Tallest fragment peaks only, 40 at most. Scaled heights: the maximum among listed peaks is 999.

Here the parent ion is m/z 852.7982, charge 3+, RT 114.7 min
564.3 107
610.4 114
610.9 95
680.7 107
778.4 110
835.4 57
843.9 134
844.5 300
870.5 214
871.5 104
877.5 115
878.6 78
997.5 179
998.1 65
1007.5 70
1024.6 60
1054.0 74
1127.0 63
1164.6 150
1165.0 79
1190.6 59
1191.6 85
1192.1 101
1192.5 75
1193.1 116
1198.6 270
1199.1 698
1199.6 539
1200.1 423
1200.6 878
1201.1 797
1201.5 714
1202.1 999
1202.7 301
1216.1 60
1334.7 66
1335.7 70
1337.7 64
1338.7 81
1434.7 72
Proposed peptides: unknown
Precursor neutral mass: 2555.373 Da

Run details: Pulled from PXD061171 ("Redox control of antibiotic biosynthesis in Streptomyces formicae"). Sampled organism(s): Streptomyces formicae. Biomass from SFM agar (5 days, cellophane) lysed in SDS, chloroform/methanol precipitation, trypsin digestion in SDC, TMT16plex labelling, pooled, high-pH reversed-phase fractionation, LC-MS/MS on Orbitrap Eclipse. Conditions of this sample: material: whole-cell biomass; medium: SFM agar; time: 5 days growth. The protein sample was treated with trypsin for digestion. These are CID spectra acquired on Orbitrap Eclipse. The fragment scans are low resolution (about ±0.5 m/z).